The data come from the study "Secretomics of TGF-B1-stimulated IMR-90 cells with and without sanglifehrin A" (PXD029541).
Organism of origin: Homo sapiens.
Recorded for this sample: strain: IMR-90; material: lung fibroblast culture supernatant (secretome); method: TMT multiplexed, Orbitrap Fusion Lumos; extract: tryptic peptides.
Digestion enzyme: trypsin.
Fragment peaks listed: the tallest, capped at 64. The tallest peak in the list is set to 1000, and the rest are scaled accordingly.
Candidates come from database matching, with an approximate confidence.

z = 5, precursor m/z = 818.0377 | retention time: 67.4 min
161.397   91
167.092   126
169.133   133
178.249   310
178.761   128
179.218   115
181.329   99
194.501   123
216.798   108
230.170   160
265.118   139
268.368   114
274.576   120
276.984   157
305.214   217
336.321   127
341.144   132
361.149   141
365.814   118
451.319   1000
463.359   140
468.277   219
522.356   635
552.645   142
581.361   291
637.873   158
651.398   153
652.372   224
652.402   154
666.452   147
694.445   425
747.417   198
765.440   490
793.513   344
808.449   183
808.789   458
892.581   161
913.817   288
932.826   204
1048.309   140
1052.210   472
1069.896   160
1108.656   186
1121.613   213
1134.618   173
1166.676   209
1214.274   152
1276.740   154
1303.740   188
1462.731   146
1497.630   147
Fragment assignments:
- 451.32: y1 +K(+304.21)
- 522.36: y2 +A
- 651.40: y3 +E
- 765.44: y4 +N
- 468.28: b1 +(+304.21)-Y
- 581.36: b2 +L
- 694.45: b3 +I
- 793.51: b4 +V
- 892.58: b5 +V
- 1108.66: b7 +TD
- 808.45: b16³⁺
- 666.45: a3
- 305.21: cleaved tag
- 808.79: b16³⁺ iso1
Suggested sequence: (+304.21)-YLIVVTDGHPLEGYK(+304.21)EPC(+57.02)GGLEDAVNEAK(+304.21)
Est. probability: 0.90
Runners-up: -
Mods: a TMTpro tag on the N-terminus, a TMTpro tag on K15, carbamidomethylation on C18 and a TMTpro tag on K29 | Elemental formula: C164[13C]21H292N38[15N]6O56S | Theoretical neutral mass: 4085.1601 Da | Source protein: Collagen alpha-1(VI) chain (COL6A1, P12109) | Protein's organism: Homo sapiens | Measured neutral mass: 4085.152 Da | Order not shown by the fragments: T6-D7, G8-E16, P17-V25